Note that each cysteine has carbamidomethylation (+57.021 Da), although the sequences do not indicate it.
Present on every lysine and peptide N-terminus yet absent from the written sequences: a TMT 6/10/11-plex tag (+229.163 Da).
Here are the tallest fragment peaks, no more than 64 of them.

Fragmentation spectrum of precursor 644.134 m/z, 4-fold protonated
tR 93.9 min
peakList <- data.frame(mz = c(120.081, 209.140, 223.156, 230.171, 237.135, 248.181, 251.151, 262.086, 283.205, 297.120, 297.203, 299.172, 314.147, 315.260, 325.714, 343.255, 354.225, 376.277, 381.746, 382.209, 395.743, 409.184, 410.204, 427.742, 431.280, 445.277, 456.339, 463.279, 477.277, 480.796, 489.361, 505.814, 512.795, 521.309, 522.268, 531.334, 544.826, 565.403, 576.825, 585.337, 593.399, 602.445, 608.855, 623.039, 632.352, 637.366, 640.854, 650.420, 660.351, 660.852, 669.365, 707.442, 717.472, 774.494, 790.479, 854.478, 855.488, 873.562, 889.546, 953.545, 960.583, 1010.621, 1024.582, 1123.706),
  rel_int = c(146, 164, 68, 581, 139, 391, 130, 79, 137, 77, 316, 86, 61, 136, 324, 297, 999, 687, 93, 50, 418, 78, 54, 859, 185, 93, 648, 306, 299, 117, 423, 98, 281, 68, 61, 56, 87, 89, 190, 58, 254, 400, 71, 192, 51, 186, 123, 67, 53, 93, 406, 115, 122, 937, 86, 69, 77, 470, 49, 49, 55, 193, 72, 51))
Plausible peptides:
  ILHGGM(+15.99)VAQQGLLHVGDIIK, 0.99
Modified residues: oxidation on M6
Matched intensity: 78%
Backbone bonds with an ion: 19 of 19
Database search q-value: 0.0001
Ion assignments:
mz,ion
209.140,internal HV-CO
223.156,internal LH-CO
230.171,tag ion
237.135,internal HV
251.151,internal LH
262.086,internal GGM(+15.99)
297.203,b3++
299.172,internal VAQ
314.147,internal QQG
315.260,a1
325.714,b4++
343.255,b1
354.225,b5++
376.277,y1
409.184,internal HVGD
427.742,b6++
456.339,b2
477.277,b7++
489.361,y2
505.814,y7++
512.795,b8++
565.403,a3
576.825,b9++
593.399,b3
602.445,y3
640.854,b10++
650.420,b4
660.852,b11-NH3++
669.365,b11++
707.442,b5
717.472,y4
774.494,y5
790.479,b6-CH4SO
854.478,b6
873.562,y6
889.546,b7-CH4SO
953.545,b7
960.583,b8-CH4SO
1010.621,y7
1024.582,b8
1123.706,y8

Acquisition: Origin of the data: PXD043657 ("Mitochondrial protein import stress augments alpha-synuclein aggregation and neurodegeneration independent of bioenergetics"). This one is from Mus musculus. Recorded for this sample: material: spinal cord, Triton X-100 insoluble fraction; extract: 0.5% Triton X-100 insoluble fraction. Digestion enzyme: trypsin. Data were collected on Orbitrap Fusion Lumos.